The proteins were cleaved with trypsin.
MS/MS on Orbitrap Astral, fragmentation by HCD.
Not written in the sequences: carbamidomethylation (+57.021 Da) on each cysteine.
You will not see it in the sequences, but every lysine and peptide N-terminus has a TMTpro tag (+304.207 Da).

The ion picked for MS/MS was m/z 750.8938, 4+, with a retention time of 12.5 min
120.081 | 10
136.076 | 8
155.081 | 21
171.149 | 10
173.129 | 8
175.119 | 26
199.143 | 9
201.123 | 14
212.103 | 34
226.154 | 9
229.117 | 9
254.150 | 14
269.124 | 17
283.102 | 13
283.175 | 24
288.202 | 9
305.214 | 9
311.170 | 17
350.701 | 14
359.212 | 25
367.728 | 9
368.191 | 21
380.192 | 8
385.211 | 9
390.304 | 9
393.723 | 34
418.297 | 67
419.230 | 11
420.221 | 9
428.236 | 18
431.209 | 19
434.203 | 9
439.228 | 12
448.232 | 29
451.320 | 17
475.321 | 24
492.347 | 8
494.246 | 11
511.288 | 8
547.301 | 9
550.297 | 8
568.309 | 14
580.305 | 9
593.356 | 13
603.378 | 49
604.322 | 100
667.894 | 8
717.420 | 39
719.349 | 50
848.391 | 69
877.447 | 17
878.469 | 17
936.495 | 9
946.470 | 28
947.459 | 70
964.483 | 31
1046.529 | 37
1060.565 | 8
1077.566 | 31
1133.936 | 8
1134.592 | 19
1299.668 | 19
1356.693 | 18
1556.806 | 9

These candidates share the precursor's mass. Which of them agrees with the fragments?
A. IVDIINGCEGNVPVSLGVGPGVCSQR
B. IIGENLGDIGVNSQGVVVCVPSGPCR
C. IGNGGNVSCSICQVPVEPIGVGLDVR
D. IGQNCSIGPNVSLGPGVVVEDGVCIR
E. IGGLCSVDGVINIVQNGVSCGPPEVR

Choice D (IGQNCSIGPNVSLGPGVVVEDGVCIR). b and y ions that find a matching peak: 2 for A, 2 for B, 3 for C, 20 for D and 3 for E.

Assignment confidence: very strong
Ions assigned: y5 604.322; y8 947.459; y7 848.391; b1 418.297; y6 719.349; b3 603.378; b4 717.420; y9 1046.529; internal PN 212.103; b7 1077.566; b6 964.483; y3 448.232; b6-H2O 946.470; y1 175.119; b2 475.321; internal GP 155.081; internal GPNV 368.191; b8 1134.592; y3-NH3 431.209; y12 1299.668; y13 1356.693; b5 877.447; internal PNV 311.170; internal GPN 269.124; internal PNVSLG 568.309; internal PGV 254.150; internal SI 201.123; internal VV-CO 171.149; internal VV 199.143; y15 1556.806; a1 390.304; cleaved tag 305.214; y2 288.202; y4 547.301; internal VE 229.117; internal SI-CO 173.129; internal PNVSL 511.288